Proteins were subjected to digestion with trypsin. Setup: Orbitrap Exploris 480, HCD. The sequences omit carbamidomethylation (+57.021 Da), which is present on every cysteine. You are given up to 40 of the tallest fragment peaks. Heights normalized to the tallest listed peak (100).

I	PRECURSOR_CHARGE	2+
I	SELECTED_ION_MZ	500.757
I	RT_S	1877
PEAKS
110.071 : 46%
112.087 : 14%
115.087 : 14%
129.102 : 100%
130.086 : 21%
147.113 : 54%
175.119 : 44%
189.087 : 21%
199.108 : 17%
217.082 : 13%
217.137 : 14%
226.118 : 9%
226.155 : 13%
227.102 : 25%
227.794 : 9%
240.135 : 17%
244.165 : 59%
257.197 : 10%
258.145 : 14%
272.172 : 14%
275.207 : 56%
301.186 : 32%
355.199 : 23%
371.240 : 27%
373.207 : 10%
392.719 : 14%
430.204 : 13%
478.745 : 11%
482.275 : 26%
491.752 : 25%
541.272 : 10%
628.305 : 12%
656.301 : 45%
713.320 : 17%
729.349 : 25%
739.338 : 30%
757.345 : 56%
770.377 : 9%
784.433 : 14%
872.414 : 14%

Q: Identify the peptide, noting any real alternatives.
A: SEGRPETPK
Estimated confidence: 99%

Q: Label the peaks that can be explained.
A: {"112.087": "imm(R-NH3)", "129.102": "y1-H2O", "130.086": "y1-NH3", "147.113": "y1", "189.087": "a2", "217.082": "b2", "226.155": "y2-H2O", "244.165": "y2", "355.199": "y6-H2O++", "392.719": "y7++", "430.204": "b4", "491.752": "precursor-H2O++", "628.305": "a6", "656.301": "b6", "729.349": "a7", "739.338": "b7-H2O", "757.345": "b7", "784.433": "y7"}